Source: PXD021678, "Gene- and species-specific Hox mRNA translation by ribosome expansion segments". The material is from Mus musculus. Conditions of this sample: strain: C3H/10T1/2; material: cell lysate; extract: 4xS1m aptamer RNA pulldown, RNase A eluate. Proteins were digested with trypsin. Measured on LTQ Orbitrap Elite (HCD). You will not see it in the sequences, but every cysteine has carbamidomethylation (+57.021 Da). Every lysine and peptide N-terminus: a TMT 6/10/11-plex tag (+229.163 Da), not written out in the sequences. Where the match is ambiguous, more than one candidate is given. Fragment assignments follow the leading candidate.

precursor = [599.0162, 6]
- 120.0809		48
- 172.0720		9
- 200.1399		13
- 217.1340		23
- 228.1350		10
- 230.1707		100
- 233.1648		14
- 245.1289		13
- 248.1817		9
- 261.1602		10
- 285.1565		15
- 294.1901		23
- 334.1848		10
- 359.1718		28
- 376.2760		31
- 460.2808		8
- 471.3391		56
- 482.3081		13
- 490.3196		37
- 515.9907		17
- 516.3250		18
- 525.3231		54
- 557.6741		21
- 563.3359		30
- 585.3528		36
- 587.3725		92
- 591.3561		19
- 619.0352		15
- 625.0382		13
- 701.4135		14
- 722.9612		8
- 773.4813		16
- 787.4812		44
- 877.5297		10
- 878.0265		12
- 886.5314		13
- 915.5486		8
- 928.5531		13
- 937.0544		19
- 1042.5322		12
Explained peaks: F immonium at 120.0809; int GN at 172.0720; int NL-CO at 200.1399; int PF-CO at 217.1340; int NL at 228.1350; tag ion at 230.1707; int LF-CO at 233.1648; int PF at 245.1289; int LF at 261.1602; int IGN at 285.1565; y3++ at 294.1901; int PFN at 359.1718; y1+ at 376.2760; b7+++ at 482.3081; y2+ at 490.3196; b8+++ at 525.3231; b9+++ at 557.6741; y3+ at 587.3725; b10+++ at 591.3561; b11+++ at 625.0382; y4+ at 701.4135; b7++ at 722.9612; b8++ at 787.4812; b10-H2O++ at 877.5297; b10-NH3++ at 878.0265; b10++ at 886.5314; b11++ at 937.0544
Best hit: KQKVEGSEPTTPFNLFIGNLNPNK, 0.90
Modifications: only the fixed ones | Molecular formula: C152[13C]16H270N36[15N]4O45 | Error: +1.3 ppm | Intensity explained: 74% | Cleavages seen: 9 of 23 | Source protein: Nucleolin (Ncl, P09405) | Position in protein: 297-320 | Protein's organism: Mus musculus | Stretches of unproven order: K1-S7, P12-L20